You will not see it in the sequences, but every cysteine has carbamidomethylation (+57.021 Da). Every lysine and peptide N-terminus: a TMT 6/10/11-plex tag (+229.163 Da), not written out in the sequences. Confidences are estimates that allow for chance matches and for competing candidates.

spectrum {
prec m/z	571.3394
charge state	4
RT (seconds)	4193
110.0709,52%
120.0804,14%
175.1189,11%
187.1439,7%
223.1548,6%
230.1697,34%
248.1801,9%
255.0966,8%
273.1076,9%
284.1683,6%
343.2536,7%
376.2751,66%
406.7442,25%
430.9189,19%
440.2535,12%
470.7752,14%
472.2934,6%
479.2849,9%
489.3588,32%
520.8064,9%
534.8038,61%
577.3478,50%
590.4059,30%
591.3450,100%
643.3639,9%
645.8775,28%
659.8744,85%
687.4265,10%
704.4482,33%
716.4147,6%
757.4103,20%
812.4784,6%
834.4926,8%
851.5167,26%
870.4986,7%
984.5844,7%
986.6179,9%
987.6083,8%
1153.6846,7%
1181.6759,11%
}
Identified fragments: 376.28 (y1) | 489.36 (y2) | 590.41 (y3) | 704.45 (y4) | 851.52 (y5) | 812.48 (b5) | 406.74 (b5++) | 470.78 (b6++) | 534.80 (b7++) | 1181.68 (b8) | 591.35 (b8++) | 659.87 (b9++) | 440.25 (b9+++) | 716.41 (b10++) | 687.43 (y4-NH3) | 834.49 (y5-NH3) | 1153.68 (a8) | 110.07 (imm. H) | 120.08 (imm. F) | 230.17 (intact tag)
Best hit: TLRPDQQLHIFNTLK, probability 98%
Mods: only the fixed ones
Theoretical neutral mass: 2281.3312 Da
Bond coverage: 10 of 14
Protein match: Phosphatidate cytidylyltransferase 2 (Cds2, Q99L43)
Organism: Mus musculus
Measured neutral mass: 2281.328 Da
Residues whose order the peaks leave open: T1-D5

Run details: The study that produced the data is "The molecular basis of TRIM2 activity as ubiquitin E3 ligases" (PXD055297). Species listed for the study: Homo sapiens and Mus musculus. Recorded for this sample: method: TMT isobaric labelling, high pH reversed-phase fractionation, nanoLC-MS/MS DDA; fraction: fraction 7. The sample was digested using trypsin. Fragmentation used: HCD.